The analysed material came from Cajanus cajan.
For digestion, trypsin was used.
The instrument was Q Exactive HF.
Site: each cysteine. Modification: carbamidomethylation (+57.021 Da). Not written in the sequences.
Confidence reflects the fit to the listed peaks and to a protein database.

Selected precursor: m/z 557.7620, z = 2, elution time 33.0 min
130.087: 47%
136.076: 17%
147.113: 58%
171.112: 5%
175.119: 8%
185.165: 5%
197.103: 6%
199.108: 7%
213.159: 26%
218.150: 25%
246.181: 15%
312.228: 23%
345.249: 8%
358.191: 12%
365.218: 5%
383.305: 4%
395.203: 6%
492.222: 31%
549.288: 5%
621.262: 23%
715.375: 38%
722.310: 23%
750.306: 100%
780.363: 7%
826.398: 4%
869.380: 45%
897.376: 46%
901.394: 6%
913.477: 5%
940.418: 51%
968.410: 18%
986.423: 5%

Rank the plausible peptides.
GRYDEEFAK
Reliability: confident

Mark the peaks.
| m/z | ion |
|---|---|
| 130.087 | y1-NH3 |
| 136.076 | imm. Y |
| 147.113 | y1 |
| 197.103 | b2-NH3 |
| 218.150 | y2 |
| 365.218 | y3 |
| 492.222 | b4 |
| 621.262 | b5 |
| 722.310 | a6 |
| 750.306 | b6 |
| 869.380 | a7 |
| 897.376 | b7 |
| 901.394 | y7 |
| 940.418 | a8 |
| 968.410 | b8 |

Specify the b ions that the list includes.
b4, b5, b6, b7 and b8.